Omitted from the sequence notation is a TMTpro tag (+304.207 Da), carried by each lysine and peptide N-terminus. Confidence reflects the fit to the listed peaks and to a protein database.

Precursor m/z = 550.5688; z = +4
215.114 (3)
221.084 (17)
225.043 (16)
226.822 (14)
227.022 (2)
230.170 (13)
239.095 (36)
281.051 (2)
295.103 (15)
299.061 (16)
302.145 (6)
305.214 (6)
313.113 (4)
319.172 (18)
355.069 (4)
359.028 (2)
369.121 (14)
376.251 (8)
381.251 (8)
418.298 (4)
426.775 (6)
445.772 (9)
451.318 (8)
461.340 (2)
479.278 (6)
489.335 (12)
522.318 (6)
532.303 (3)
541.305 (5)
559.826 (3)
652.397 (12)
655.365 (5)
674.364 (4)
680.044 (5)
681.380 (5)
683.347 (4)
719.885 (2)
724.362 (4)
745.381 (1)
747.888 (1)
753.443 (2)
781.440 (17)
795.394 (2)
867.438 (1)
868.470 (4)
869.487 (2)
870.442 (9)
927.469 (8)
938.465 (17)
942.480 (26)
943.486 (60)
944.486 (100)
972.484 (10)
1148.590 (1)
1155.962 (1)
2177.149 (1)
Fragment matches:
mz,ion
305.21,tag ion
381.25,y4^2
426.78,b2^2
445.77,y5^2
532.30,b5-18^2
541.31,b5^2
559.83,y7^2
655.37,b7^2
674.36,y10^2
719.89,b8^2
ID: KN[+0.9840]GGDIDEPGKR
Confidence: 50%
Alternative assignments: -
Neutral mass: 2198.246 Da

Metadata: Proteins were subjected to digestion with trypsin. Spectra from Orbitrap Fusion Lumos.